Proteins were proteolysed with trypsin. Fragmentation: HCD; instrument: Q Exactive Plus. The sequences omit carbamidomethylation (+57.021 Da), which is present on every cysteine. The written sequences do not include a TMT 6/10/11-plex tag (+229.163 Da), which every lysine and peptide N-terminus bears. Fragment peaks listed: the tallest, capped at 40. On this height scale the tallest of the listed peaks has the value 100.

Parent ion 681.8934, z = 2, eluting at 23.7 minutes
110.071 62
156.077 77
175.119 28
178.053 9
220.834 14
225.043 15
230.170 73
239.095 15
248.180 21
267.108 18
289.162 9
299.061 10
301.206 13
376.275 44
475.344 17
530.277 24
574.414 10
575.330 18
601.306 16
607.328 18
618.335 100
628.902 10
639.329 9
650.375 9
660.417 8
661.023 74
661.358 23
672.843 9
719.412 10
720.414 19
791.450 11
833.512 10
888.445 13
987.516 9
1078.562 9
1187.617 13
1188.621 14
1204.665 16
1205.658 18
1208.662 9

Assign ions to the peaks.
376.275 y1
475.344 y2
574.414 y3
833.512 y5
301.206 b1
530.277 b4
888.445 b7
987.516 b8
230.170 cleaved tag

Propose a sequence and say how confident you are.
AGGDCVVVK (prob. 0.99)

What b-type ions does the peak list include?
b1, b4, b7 and b8.